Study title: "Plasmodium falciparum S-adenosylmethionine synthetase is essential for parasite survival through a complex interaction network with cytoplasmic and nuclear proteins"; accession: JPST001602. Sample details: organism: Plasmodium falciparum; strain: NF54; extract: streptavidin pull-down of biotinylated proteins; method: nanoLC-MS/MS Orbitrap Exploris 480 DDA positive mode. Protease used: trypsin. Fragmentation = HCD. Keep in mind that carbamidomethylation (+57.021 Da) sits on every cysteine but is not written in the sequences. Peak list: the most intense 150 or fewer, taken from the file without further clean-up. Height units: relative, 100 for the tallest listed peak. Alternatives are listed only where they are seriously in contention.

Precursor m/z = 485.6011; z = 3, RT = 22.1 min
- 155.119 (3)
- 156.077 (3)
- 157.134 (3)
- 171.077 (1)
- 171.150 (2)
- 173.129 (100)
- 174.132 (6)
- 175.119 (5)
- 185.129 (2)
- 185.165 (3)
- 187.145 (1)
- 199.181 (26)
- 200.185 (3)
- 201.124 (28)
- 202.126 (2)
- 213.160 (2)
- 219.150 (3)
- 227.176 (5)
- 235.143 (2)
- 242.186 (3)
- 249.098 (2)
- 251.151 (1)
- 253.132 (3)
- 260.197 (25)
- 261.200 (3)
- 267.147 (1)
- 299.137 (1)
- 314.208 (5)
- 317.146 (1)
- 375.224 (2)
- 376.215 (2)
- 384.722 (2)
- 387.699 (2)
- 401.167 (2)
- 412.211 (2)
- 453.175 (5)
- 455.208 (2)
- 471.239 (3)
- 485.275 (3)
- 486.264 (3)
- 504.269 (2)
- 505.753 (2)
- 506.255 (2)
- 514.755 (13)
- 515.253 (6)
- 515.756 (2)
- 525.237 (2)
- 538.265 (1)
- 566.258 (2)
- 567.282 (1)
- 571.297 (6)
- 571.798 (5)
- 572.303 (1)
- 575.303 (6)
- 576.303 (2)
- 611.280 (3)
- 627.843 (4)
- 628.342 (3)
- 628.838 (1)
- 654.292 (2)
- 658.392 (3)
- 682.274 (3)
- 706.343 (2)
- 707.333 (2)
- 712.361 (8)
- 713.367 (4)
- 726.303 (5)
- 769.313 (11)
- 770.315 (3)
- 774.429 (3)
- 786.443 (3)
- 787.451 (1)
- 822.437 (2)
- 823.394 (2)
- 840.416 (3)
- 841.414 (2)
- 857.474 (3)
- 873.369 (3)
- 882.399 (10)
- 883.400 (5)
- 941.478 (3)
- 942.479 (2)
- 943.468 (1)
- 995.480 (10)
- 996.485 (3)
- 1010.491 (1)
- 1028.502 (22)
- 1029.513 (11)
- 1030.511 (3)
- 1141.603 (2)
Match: TVLISTQHAEDIK, probability 99%
Modifications: none
Mass error: +2.6 ppm
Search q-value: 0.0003
Marked peaks:
- a2, 173.129
- b2, 201.124
- internal-LI-CO, 199.181
- y2, 260.197
- y9, 1028.502
- y9 2+, 514.755
- y9 iso1, 1029.513
- y6, 712.361
- a2 iso1, 174.132
- y10 2+, 571.297
- y9 2+ iso1, 515.253
- y5, 575.303
- internal-LI, 227.176
- internal-HAED, 453.175
- b3, 314.208
- y10 2+ iso1, 571.798
- y6 iso1, 713.367
- y11 2+, 627.843
- y2 iso1, 261.200
- y7, 840.416
- internal-LI-CO iso1, 200.185
- internal-VL-CO, 185.165
- y11 2+ iso1, 628.342
- y8, 941.478
- y9 iso2, 1030.511
- y2-H2O, 242.186
- y8 2+, 471.239
- y3, 375.224
- y4, 504.269
- b2 iso1, 202.126
- y7-NH3, 823.394
- y9-H2O 2+, 505.753
- y9-H2O 2+ iso1, 506.255
- y9 2+ iso2, 515.756
- y8 iso1, 942.479
- internal-VL, 213.160
- y5 iso1, 576.303
- y7 iso1, 841.414
- internal-STQ, 317.146
- y10 2+ iso2, 572.303
- y11 2+ iso2, 628.838
- y9-H2O, 1010.491
- internal-STQ-H2O, 299.137